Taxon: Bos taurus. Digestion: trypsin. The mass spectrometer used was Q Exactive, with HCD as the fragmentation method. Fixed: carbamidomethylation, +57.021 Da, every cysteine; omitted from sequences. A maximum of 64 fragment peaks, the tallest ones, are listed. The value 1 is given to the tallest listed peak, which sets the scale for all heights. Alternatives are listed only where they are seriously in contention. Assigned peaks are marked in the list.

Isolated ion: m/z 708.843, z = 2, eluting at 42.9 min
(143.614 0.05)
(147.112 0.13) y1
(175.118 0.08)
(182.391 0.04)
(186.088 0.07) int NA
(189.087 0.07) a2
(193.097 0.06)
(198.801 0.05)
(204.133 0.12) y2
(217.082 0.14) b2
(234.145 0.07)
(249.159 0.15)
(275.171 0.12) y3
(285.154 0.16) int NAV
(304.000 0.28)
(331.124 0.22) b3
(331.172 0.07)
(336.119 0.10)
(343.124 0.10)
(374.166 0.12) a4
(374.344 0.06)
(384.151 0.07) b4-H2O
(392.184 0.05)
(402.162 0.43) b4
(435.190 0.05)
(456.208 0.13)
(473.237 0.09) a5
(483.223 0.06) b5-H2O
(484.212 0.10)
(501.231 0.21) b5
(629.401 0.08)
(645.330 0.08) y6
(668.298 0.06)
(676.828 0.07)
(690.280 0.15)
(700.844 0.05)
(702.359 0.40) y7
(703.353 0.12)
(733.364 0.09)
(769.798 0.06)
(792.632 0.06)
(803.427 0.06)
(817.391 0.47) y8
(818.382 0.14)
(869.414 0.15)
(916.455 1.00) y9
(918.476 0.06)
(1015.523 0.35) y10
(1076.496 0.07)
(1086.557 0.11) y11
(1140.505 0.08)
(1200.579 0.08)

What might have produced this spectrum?
SENAVVDGPCLAGK, very strong, 99%